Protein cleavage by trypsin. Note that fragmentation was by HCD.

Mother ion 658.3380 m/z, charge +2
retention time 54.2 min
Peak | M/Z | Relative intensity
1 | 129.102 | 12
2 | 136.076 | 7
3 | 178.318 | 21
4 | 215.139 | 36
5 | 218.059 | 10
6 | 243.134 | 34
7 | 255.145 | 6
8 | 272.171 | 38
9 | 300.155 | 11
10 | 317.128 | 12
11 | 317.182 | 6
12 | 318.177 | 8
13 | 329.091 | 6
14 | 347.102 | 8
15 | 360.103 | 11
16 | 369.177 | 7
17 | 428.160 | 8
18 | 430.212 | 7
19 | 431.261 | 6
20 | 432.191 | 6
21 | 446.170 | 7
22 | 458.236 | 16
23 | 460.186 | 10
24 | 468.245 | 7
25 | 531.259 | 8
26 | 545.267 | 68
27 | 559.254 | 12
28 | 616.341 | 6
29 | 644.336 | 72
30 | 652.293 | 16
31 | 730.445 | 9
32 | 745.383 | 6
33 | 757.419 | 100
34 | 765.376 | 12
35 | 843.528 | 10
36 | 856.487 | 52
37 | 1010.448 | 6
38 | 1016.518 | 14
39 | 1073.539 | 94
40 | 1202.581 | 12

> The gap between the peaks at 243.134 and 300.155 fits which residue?
The peaks are 57.021 apart, matching glycine (G) with residue mass 57.021.

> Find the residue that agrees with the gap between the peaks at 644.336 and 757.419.
For a gap of 113.083, the match is leucine or isoleucine (L/I), with residue mass 113.084.

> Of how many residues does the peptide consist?
The peptide is 12 residues long.

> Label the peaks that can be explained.
ion	m/z
y7	757.419
y10	1073.539
y6	644.336
y5	545.267
y8	856.487
y2	272.171
a2	215.139
b2	243.134
y4	458.236
y9	1016.518
int. GC(+57.02)V	317.128
b5	559.254
y11	1202.581
b3	300.155
b4	460.186
int. GC(+57.02)	218.059
a5	531.259
int. EGC(+57.02)	347.102
int. EGC(+57.02)V	446.170
int. GC(+57.02)VL	430.212
int. EGC(+57.02)-H2O	329.091
y2-NH3	255.145
a4	432.191

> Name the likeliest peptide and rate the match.
LEGC(+57.02)VLVSGEPR
Certainty: 99%
Apparently also in the isolation window: KGSTDYIEDSEENALNGK, 3+, precursor 657.30. Ions: y3 318.177, y4 431.261, y6 616.341, b6 652.293, y7 745.383, b7 765.376